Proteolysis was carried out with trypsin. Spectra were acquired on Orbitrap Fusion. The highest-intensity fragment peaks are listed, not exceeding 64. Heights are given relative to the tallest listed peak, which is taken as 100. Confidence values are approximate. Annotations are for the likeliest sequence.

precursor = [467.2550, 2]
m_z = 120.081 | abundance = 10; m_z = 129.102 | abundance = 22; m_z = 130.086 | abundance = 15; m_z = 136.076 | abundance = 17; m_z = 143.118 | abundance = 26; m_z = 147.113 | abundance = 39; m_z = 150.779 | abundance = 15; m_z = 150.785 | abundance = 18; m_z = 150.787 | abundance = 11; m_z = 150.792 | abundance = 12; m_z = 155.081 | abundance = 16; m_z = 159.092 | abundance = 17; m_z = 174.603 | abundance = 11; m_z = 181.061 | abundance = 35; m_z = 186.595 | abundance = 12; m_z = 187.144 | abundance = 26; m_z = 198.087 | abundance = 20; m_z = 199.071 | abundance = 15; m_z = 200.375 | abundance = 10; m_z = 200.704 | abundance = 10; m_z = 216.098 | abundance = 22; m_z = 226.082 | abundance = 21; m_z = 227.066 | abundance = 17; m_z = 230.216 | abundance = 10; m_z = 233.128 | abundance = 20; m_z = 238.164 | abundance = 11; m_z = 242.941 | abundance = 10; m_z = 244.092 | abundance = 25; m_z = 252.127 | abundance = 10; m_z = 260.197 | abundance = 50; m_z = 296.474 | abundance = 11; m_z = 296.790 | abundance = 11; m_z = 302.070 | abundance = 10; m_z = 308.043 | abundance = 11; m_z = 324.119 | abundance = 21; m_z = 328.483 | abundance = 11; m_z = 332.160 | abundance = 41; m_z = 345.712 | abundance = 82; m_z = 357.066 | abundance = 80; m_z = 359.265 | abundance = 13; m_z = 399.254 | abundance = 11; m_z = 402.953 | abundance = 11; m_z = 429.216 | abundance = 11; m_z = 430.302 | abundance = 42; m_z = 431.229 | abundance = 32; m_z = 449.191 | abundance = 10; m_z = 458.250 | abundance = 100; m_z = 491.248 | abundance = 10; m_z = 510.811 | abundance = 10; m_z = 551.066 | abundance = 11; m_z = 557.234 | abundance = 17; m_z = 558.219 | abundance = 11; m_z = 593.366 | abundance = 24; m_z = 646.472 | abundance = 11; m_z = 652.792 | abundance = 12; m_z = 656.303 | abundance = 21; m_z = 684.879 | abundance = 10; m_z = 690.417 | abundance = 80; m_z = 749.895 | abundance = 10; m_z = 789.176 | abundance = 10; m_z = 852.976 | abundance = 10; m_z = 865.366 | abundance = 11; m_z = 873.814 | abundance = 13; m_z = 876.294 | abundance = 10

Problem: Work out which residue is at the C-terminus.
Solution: Lysine, K.

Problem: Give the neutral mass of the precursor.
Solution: Multiplying (m/z − 1.00728) by 2 gives a neutral mass of 932.495 Da.

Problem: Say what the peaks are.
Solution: 147.113 y1 +K; 260.197 y2 +L; 359.265 y3 +V; 430.302 y4 +A; 593.366 y5 +Y; 690.417 y6 +P; 345.712 y6++; 244.092 b2 +QD; 129.102 y1-H2O; 130.086 y1-NH3; 226.082 b2-H2O; 227.066 b2-NH3; 324.119 b3-NH3; 557.234 b5-H2O; 558.219 b5-NH3; 656.303 b6-H2O; 216.098 a2; 458.250 precursor-H2O++; 332.160 internal-PYA; 431.229 internal-PYAV; 136.076 imm Y

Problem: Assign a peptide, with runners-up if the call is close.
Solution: QDPYAVLK [secure]